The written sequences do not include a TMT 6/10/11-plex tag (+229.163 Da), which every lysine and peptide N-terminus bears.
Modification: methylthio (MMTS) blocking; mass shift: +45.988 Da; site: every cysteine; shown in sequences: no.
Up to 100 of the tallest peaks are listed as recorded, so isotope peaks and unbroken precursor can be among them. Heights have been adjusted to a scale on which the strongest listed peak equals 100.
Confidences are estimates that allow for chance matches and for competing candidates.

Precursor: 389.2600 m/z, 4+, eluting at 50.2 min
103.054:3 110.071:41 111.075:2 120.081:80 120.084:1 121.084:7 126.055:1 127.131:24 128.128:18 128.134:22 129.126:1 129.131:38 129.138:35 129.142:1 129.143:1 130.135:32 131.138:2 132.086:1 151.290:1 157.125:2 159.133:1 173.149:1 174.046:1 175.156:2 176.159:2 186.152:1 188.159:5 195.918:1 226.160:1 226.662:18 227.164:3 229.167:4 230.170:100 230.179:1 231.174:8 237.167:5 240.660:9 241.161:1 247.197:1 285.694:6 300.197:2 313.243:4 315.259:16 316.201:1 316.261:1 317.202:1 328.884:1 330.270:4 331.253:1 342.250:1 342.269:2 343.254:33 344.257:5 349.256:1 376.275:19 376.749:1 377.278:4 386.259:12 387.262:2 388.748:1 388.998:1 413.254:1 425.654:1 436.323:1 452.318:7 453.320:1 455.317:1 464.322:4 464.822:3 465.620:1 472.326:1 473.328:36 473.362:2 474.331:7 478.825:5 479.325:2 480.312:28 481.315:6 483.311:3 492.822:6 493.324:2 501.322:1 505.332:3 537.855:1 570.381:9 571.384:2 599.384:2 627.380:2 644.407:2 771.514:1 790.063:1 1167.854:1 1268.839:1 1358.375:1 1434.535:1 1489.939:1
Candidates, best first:
* IHFKPPK - almost certain, 99%
Mods: only the fixed ones
Elemental formula: C67[13C]12H127N14[15N]3O14
Theoretical neutral mass: 1553.0062 Da
Explained intensity: 85%
Cleavages seen: 6 of 6
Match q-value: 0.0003
Neutral mass: 1553.011 Da
Assigned peaks: tag ion 230.170, Imm-F 120.081, Imm-H 110.071, reporter ion 129.131, y2 473.328, reporter ion 129.138, b1 343.254, reporter ion 130.135, b2 480.312, reporter ion 127.131, reporter ion 128.134, y1 376.275, reporter ion 128.128, a1 315.259, b2++ 240.660, y3 570.381, tag ion M+1 231.174, y2 M+1 474.331, a2 452.318, Imm-F M+1 121.084, y3++ 285.694, b2 M+1 481.315, b4++ 492.822, y2++ 237.167, b1 M+1 344.257, y4++ 464.322, y1 M+1 377.278, y4++ M+1 464.822, internal FK 505.332, b3 627.380, a3 599.384, Imm-H M+1 111.075, b4++ M+1 493.324, y3 M+1 571.384, reporter ion 131.138, b4+++ 328.884, y2-H2O 455.317, a1 M+1 316.261, reporter ion 129.126, reporter ion 129.143, a2 M+1 453.320, y5++ 537.855, b2++ M+1 241.161, reporter ion 129.142

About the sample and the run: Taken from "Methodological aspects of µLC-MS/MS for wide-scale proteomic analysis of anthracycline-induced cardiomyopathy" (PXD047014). Sample organism: Oryctolagus cuniculus. The study tests whether microflow LC-MS/MS can replace nanoflow LC-MS/MS for deep TMT-based proteomics, applied to rabbit left ventricular myocardium from severe daunorubicin-induced cardiomyopathy. Three daunorubicin-treated and three saline control rabbits were TMT-labelled, pooled, and analysed after 1D or 2D (high-pH fractionation) separation. Recorded for this sample: strain: New Zealand White; material: left ventricular myocardium; tmt channels: daunorubicin-treated and saline control, 3 animals each. The enzyme used for digestion was trypsin. MS2 spectra: HCD, acquired on Q Exactive.